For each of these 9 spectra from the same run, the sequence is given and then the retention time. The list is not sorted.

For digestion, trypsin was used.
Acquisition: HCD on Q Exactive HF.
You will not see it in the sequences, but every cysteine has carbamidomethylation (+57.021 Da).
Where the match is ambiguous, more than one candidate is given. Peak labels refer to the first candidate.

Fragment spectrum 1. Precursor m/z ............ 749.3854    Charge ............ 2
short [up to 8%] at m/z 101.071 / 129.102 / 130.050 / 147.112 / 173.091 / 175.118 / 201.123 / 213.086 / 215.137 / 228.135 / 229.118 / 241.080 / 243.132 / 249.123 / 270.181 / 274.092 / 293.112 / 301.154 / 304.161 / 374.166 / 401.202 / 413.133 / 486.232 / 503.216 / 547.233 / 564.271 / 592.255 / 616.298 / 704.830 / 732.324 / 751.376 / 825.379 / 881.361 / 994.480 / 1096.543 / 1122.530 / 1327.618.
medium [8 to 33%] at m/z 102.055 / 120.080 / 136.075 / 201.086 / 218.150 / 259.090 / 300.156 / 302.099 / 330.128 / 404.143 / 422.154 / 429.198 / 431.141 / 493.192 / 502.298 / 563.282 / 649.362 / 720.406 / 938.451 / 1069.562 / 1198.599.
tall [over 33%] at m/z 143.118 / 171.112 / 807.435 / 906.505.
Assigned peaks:
  147.11 y1 +K
  218.15 y2 +A
  502.30 y5 +GNL
  649.36 y6 +F
  720.41 y7 +A
  807.44 y8 +S
  906.51 y9 +V
  1069.56 y10 +Y
  1198.60 y11 +E
  171.11 b2 +VA
  300.16 b3 +E
  429.20 b4 +E
  592.26 b5 +Y
  129.10 y1-H2O
  201.12 y2-NH3
  143.12 a2
  401.20 a4
  173.09 AE-CO internal
  201.09 AE internal
  228.14 NL internal
  241.08 EE-H2O internal
  259.09 EE internal
  293.11 EY internal
  330.13 AEE internal
  404.14 EEY-H2O internal
  422.15 EEY internal
  493.19 AEEY internal
  102.06 immonium E
  120.08 immonium F
  136.08 immonium Y
Matches:
#1 VAEEYVSAFGNLAK (99%)
Retention time: 105.1 min

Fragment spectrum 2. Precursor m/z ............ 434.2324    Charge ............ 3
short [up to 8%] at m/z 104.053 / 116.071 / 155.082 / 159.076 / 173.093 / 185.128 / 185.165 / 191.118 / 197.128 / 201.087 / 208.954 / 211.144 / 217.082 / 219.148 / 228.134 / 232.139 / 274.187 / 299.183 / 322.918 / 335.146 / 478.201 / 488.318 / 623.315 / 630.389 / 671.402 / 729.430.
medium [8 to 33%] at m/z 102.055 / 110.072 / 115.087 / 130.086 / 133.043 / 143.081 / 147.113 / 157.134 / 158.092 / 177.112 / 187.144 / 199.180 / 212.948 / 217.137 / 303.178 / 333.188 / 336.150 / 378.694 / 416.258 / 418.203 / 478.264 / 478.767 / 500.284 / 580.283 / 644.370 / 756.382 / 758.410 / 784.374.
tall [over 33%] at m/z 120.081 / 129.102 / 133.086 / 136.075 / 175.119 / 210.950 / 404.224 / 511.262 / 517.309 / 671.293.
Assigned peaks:
  175.12 y1 +R
  232.14 y2 +G
  333.19 y3 +T
  404.22 y4 +A
  517.31 y5 +I
  630.39 y6 +I
  143.08 b2 +AA
  299.18 b3 +R
  511.26 b5 +PD
  671.29 b6 +C
  336.15 b6++
  784.37 b7 +I
  158.09 y1-NH3
  500.28 y5-NH3
  115.09 a2
  756.38 a7
  133.04 immonium C(cam)
Matches:
#1 AARPDCIIATGR (99%)
Retention time: 48.9 min

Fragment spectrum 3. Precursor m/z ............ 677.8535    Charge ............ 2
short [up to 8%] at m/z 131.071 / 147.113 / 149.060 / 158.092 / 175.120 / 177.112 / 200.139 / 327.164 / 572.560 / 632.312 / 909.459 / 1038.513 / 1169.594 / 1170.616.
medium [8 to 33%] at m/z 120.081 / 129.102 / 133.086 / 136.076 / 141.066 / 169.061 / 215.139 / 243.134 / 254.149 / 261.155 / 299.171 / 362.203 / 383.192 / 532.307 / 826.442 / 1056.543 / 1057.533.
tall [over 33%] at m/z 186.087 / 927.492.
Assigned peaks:
  147.11 y1 +K
  261.16 y2 +N
  362.20 y3 +T
  532.31 y5 +GL
  826.44 y7 +FF
  927.49 y8 +T
  1056.54 y9 +E
  186.09 b2 +AN
  299.17 b3 +L
  129.10 y1-H2O
  169.06 b2-NH3
  158.09 a2
  215.14 LT internal
  243.13 LE internal
  120.08 immonium F
Matches:
#1 ANLETFFGLTNK (99%)
Retention time: 129.3 min

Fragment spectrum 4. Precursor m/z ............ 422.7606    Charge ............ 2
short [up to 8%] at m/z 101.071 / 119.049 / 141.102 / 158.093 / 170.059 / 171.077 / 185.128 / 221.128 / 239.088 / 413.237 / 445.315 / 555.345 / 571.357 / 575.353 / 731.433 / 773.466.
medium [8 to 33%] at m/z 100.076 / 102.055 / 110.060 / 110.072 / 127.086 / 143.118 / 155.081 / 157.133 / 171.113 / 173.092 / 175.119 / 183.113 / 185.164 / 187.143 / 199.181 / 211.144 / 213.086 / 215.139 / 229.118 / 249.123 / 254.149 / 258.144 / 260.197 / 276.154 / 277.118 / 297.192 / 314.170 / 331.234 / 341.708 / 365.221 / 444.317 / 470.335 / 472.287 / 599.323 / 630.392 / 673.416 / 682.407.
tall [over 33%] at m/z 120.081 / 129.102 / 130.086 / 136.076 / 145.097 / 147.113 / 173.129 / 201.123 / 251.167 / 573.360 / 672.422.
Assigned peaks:
  147.11 y1 +K
  260.20 y2 +L
  331.23 y3 +A
  444.32 y4 +L
  573.36 y5 +E
  672.42 y6 +V
  173.09 b2 +AT
  129.10 y1-H2O
  130.09 y1-NH3
  555.35 y5-H2O
  155.08 b2-H2O
  254.15 b3-H2O
  145.10 a2
  314.17 ELA internal
  413.24 VELA internal
  102.06 immonium E
Matches:
#1 ATVELALK (99%)
Retention time: 66.7 min

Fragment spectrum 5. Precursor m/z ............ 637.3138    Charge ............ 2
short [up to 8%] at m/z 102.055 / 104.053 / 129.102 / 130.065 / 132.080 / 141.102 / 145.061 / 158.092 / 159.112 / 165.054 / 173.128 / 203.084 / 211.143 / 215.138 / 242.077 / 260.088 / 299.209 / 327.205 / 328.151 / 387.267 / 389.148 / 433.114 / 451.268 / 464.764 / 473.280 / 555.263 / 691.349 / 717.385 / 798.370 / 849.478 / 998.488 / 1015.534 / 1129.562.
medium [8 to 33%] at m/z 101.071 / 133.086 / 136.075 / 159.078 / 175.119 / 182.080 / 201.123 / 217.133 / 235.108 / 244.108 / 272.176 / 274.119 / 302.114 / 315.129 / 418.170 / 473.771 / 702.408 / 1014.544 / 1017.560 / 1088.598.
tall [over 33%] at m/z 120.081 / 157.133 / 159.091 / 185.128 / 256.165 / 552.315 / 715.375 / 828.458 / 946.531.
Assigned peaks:
  175.12 y1 +R
  451.27 y3 +YL
  552.32 y4 +T
  715.38 y5 +Y
  828.46 y6 +L
  1014.54 y7 +W
  1129.56 y8 +D
  145.06 b2 +GS
  260.09 b3 +D
  158.09 y1-NH3
  242.08 b3-H2O
  389.15 SDW internal
  136.08 immonium Y
  159.09 immonium W
Matches:
#1 GSDWLYTYLR (99%)
Retention time: 125.1 min

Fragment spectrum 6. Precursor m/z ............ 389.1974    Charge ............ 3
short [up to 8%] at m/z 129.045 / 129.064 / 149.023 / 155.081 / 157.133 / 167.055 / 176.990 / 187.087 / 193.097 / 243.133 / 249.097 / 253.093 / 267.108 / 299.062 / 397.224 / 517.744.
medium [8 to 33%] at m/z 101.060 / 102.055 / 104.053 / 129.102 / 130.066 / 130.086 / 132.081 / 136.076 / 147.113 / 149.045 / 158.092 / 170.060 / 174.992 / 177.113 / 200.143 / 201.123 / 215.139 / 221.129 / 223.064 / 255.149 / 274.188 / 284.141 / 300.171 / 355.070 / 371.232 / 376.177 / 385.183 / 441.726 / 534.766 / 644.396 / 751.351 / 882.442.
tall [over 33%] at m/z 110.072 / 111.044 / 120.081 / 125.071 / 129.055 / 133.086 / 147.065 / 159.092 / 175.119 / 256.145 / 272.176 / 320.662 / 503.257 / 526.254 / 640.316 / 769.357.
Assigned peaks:
  175.12 y1 +R
  274.19 y2 +V
  503.26 y4 +DN
  640.32 y5 +H
  320.66 y5++
  769.36 y6 +E
  385.18 y6++
  882.44 y7 +L
  441.73 y7++
  534.77 y8++ +W
  284.14 b2 +PW
  397.22 b3 +L
  158.09 y1-NH3
  751.35 y6-H2O
  376.18 y6-H2O++
  526.25 y8-NH3++
  256.15 a2
  215.14 LE-CO internal
  243.13 LE internal
  249.10 EH-H2O internal
  253.09 HD internal
  267.11 EH internal
  272.18 WL-CO internal
  300.17 WL internal
  102.06 immonium E
  110.07 immonium H
  159.09 immonium W
Matches:
#1 PWLEHDNVR (99%)
Retention time: 50.5 min

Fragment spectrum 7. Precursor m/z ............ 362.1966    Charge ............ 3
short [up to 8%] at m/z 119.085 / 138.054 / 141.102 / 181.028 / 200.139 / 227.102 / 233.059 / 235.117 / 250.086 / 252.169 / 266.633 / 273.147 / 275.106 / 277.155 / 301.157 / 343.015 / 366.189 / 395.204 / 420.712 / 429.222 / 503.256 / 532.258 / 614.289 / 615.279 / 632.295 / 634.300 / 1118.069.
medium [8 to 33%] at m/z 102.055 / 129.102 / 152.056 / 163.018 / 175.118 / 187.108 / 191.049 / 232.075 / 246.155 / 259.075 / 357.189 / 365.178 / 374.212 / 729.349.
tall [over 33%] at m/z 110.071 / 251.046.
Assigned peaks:
  175.12 y1 +R
  246.16 y2 +A
  374.21 y3 +Q
  503.26 y4 +E
  632.30 y5 +E
  729.35 y6 +P
  365.18 y6++
  429.22 y7++ +K
  357.19 y3-NH3
  614.29 y5-H2O
  420.71 y7-NH3++
  200.14 a2
  102.06 immonium E
Matches:
#1 NLKPEEQAR (99%)
Retention time: 12.6 min

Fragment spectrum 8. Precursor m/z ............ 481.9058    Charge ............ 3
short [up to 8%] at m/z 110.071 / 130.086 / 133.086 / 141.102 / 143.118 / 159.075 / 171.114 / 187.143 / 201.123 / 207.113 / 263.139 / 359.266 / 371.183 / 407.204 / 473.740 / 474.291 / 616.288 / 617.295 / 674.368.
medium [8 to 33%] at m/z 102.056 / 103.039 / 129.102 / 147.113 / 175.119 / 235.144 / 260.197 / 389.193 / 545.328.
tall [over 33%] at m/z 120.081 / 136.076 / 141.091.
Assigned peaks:
  147.11 y1 +K
  260.20 y2 +L
  359.27 y3 +V
  474.29 y4 +D
  545.33 y5 +A
  674.37 y6 +E
  263.14 b2 +YV
  129.10 y1-H2O
  130.09 y1-NH3
  235.14 a2
  159.08 AS internal
  102.06 immonium E
  120.08 immonium F
  136.08 immonium Y
Matches:
#1 YVSDASFEADVLK (99%)
Retention time: 92.9 min

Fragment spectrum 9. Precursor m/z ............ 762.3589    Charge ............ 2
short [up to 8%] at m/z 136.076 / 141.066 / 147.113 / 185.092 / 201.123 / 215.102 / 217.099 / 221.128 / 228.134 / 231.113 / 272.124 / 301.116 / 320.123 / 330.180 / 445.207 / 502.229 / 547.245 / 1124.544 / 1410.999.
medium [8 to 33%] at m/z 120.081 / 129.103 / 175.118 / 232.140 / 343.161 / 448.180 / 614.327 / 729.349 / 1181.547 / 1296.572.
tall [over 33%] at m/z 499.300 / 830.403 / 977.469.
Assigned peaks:
  175.12 y1 +R
  232.14 y2 +G
  499.30 y5 +PAV
  614.33 y6 +D
  729.35 y7 +D
  830.40 y8 +T
  977.47 y9 +F
  1124.54 y10 +F
  1181.55 y11 +G
  1296.57 y12 +D
  228.13 b3 +AGV
  343.16 b4 +D
  547.25 b6 +GF
  215.10 VD internal
  272.12 GVD internal
  320.12 DGF internal
  120.08 immonium F
Matches:
#1 AGVDGFFTDDPAVGR (99%)
Retention time: 102.8 min